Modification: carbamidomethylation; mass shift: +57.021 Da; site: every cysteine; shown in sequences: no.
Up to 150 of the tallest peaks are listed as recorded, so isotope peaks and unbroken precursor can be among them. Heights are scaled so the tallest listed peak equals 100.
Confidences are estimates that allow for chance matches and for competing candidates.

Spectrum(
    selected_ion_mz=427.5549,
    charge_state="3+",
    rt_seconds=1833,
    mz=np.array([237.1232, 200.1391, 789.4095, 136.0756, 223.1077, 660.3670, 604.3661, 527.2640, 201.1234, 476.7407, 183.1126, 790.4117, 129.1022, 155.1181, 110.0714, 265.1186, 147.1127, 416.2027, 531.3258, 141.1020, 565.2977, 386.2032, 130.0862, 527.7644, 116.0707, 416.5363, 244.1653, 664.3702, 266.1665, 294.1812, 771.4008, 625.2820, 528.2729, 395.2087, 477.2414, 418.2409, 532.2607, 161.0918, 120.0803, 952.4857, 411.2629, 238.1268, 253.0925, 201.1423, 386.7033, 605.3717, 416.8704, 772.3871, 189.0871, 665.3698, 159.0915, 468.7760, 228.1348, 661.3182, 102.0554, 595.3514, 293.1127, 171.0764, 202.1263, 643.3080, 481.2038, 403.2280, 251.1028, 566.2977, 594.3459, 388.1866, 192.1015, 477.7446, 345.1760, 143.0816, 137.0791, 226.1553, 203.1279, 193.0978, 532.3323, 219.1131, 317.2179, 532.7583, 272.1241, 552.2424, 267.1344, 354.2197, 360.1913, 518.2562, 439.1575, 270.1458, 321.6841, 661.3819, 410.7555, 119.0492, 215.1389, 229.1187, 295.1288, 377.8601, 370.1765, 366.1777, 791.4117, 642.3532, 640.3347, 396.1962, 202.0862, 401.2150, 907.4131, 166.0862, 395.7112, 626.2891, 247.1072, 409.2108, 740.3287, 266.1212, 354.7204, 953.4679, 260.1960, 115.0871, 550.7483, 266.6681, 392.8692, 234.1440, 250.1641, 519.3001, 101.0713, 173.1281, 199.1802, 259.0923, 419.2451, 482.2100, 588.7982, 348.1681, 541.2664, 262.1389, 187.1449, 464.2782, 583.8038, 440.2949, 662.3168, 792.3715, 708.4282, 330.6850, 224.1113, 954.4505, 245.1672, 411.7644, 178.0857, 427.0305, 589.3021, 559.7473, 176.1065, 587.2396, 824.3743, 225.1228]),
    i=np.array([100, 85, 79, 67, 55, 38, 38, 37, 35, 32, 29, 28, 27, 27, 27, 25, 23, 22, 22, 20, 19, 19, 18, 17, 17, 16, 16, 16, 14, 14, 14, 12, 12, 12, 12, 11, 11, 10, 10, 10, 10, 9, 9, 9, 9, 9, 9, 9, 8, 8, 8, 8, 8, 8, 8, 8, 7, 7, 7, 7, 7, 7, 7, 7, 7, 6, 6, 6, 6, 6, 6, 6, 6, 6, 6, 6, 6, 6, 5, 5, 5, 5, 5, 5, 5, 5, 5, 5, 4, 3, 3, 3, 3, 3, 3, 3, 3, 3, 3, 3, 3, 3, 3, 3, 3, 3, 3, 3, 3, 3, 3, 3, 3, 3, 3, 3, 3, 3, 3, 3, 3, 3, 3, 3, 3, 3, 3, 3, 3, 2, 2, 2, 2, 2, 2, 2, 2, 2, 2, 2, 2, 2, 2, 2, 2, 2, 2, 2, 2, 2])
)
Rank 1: NITYEELRN(+0.98)K - 0.99
Chemical formula: C55H89N15O20
Theoretical neutral mass: 1279.6408 Da
Precursor mass error: +1.6 ppm
Stretches of unproven order: none
Fragment assignments:
102.0554  immonium E
129.1022  y1-H2O
130.0862  y1-NH3
136.0756  immonium Y
137.0791  immonium Y iso1
147.1127  y1
200.1391  a2
201.1423  a2 iso1
228.1348  b2
262.1389  y2
266.1665  y4++
266.6681  y4++ iso1
321.6841  y5-H2O++
330.6850  y5++
386.2032  y6-H2O++
386.7033  y6-H2O++ iso1
395.2087  y6++
395.7112  y6++ iso1
401.2150  y3-NH3
418.2409  y3
419.2451  y3 iso1
476.7407  y7++
477.2414  y7++ iso1
477.7446  y7++ iso2
518.2562  y8-H2O++
527.2640  y8++
527.7644  y8++ iso1
531.3258  y4
532.3323  y4 iso1
583.8038  y9++
642.3532  y5-H2O
660.3670  y5
771.4008  y6-H2O
772.3871  y6-NH3
789.4095  y6
790.4117  y6 iso1
791.4117  y6 iso2

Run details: The biological material was derived from Homo sapiens. Conditions of this sample: method: Q Exactive, LC-MS/MS. The digest was prepared with trypsin. The method of fragmentation was HCD.